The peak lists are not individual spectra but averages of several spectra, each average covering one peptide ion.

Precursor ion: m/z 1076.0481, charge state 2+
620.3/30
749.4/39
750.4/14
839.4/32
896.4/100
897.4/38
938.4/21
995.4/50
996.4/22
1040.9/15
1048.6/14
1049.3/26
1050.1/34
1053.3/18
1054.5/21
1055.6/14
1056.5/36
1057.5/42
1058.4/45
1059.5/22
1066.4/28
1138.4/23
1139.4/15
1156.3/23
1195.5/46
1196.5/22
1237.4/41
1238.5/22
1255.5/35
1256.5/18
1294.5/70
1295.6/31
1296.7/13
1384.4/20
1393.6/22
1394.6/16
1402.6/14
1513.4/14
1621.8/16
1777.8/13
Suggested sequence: ELSTVDLVVEAVFEDMNLK [99%]
Modified residues: none | Chemical formula: C95H155N21O33S | Monoisotopic mass: 2150.0817 Da | Bond coverage: 10 of 18 | Source protein: Peroxisomal bifunctional enzyme (Ehhadh, P07896) | Residues: 370-388
Annotated peaks: 620.3: y5; 749.4: y6; 750.4: y6 iso1; 839.4: b8-H2O; 896.4: y7; 897.4: y7 iso1; 938.4: b9-H2O; 995.4: y8; 996.4: y8 iso1; 1049.3: y9-NH3; 1066.4: y9; 1138.4: b11-H2O; 1139.4: b11-H2O iso1; 1156.3: b11; 1195.5: y10; 1196.5: y10 iso1; 1255.5: b12; 1256.5: b12 iso1; 1294.5: y11; 1295.6: y11 iso1; 1393.6: y12; 1394.6: y12 iso1; 1402.6: b13; 1621.8: y14; 1777.8: b16

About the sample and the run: Sample: Rattus norvegicus. How were the ions fragmented? By CID. Fragment tolerance: 0.5 m/z.